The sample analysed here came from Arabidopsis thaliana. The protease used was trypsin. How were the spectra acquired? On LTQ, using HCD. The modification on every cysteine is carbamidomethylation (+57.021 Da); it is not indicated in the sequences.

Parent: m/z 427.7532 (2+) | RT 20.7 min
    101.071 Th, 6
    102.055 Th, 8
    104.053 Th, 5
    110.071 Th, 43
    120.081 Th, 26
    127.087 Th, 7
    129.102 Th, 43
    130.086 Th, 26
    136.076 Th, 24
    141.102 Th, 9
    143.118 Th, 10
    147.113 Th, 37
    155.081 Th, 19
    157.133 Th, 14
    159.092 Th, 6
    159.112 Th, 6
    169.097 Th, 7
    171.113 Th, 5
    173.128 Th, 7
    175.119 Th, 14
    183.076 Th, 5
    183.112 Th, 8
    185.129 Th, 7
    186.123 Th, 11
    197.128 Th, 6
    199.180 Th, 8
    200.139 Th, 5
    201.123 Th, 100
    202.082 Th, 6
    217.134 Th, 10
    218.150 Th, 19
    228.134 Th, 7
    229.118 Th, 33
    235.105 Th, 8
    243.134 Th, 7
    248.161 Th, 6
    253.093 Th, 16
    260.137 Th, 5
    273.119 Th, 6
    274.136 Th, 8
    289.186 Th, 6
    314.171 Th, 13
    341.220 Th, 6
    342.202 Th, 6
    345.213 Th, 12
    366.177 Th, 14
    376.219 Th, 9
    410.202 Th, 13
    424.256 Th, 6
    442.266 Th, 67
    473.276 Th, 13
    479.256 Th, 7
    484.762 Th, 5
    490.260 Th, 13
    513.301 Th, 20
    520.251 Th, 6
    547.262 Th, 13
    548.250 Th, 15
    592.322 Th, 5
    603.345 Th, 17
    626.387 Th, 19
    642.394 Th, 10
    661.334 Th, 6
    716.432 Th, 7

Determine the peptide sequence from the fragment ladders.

Since the precursor at m/z 427.7532 has charge 2+, its neutral mass is 853.492 Da.

In the y series, reading runs from the C-terminus and begins at water plus a proton (19.018):
y1 147.113: +128.095 = K
y2 248.161: +101.048 = T
y3 345.213: +97.052 = P
y4 442.266: +97.053 = P
y5 513.301: +71.035 = A
y6 626.387: +113.086 = L/I
The whole peptide (MH+) lies 228.11 above the last y ion, matching a gap that could be D + L/I, or E + V, or M + P

b series (read from the N-terminus; start 1.007, a proton):
b2 229.118: +228.111 = a gap that could be D + L/I, or E + V, or M + P
b3 342.202: +113.084 = L/I

What the steps support is [228.111]LAPPTK; they leave the rest open. Read L as L or I.

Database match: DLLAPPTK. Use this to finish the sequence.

228.111: DL, 228.111 by calculation
The whole peptide comes to 853.491 Da, against 853.492 measured.

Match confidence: high, 99%
Annotated peaks:
129.10	y1-H2O
130.09	y1-NH3
147.11	y1
201.12	a2
229.12	b2
248.16	y2
342.20	b3
345.21	y3
424.26	y4-H2O
442.27	y4
513.30	y5
626.39	y6